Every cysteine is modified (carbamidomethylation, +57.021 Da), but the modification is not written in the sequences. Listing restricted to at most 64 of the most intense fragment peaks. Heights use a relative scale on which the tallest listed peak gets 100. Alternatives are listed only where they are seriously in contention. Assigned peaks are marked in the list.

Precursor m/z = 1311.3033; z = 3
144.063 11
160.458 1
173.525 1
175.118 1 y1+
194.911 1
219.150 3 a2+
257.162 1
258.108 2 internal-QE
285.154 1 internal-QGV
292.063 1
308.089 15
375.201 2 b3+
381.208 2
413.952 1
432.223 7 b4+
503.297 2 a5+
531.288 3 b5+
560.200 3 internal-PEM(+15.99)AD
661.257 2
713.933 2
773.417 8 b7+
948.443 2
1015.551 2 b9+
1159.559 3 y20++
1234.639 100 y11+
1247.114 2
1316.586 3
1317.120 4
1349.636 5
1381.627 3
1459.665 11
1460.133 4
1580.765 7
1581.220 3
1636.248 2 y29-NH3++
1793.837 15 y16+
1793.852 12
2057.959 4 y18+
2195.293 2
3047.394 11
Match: VFQGVLELEGVEGQELFYTPEM(+15.99)ADPKSELFGETAR
ID confidence: probable
Runners-up: none close
Formula: C176H267N41O59S
Theoretical neutral mass: 3930.8874 Da
Precursor mass error: +0.2 ppm
Explained intensity: 59%
Backbone bonds with an ion: 10 of 34
Protein match: Agrin (AGRN, O00468)
Location: 1133-1167
Observed mass: 3930.888 Da
Stretches of unproven order: V1-Q3, L6-E7, L8-E9, G10-E15, L16-F17, Y18-T19, P20-D24, P25-A34

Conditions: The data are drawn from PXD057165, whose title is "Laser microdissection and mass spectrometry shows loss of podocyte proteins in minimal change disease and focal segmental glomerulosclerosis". Sample from Homo sapiens. The sample: material: kidney glomeruli (laser-microdissected, FFPE biopsy); clinical group: primary focal segmental glomerulosclerosis. Digestion protease: trypsin. The spectra were recorded on Q Exactive.